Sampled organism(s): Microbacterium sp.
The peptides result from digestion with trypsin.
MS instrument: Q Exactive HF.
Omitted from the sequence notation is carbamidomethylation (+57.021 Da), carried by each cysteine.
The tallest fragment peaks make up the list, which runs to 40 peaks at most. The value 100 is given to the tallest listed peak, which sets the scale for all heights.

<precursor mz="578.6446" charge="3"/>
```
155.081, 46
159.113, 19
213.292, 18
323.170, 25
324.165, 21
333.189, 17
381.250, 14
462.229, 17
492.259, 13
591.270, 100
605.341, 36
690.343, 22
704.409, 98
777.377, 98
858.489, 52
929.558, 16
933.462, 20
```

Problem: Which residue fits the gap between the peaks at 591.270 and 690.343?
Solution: Peak-to-peak difference 99.073; matches valine (V), residue mass 99.068.

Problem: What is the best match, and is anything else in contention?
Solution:
1. SVHPALVPGVSVEETGR [very high]

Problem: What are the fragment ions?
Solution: 155.081 int PG, 159.113 a2+, 324.165 b3+, 333.189 y3+, 381.250 int PALV, 462.229 y4+, 492.259 b5+, 591.270 y5+, 605.341 b6+, 690.343 y6+, 704.409 b7+, 777.377 y7+, 858.489 b9+, 933.462 y9+

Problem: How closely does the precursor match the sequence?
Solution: Referenced to the computed m/z of 578.6442, the error is +0.7 ppm.

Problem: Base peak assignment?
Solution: The ion at m/z 591.270 is y5+, corresponding to the last 5 residues (EETGR), charge 1+.

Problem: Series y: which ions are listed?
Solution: y3, y4, y5, y6, y7 and y9.